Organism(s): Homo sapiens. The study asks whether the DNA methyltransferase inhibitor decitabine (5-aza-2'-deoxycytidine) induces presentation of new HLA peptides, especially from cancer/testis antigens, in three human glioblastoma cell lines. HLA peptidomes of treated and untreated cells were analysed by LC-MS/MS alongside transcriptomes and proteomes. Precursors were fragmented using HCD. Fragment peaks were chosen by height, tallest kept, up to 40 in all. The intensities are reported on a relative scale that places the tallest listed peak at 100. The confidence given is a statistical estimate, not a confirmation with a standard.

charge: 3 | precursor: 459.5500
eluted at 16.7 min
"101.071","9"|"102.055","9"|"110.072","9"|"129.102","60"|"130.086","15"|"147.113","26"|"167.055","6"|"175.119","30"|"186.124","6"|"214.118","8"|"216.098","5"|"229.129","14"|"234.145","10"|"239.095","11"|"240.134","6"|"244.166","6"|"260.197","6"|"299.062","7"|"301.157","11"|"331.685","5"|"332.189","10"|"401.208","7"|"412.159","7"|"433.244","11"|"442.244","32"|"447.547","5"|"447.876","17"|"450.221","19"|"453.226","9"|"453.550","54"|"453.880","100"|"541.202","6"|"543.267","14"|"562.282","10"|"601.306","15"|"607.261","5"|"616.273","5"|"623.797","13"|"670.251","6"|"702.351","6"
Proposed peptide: QYHEEKETGQK
How sure: 90%
Calculated mass: 1375.6368 Da | Matched intensity: 59% | Taxon: Homo sapiens | Residues whose order the peaks leave open: Q1-Y2, H3-K6, G9-Q10
Annotation: 147.113 = y1, 332.189 = y3, 433.244 = y4, 562.282 = y5, 543.267 = y9++, 129.102 = y1-H2O, 130.086 = y1-NH3, 401.208 = y7-H2O++, 616.273 = y10-NH3++, 412.159 = b3-NH3, 541.202 = b4-NH3, 670.251 = b5-NH3, 607.261 = b10-NH3++, 101.071 = a1, 453.550 = p-H2O+++, 453.880 = p-NH3+++, 102.055 = E immonium, 110.072 = H immonium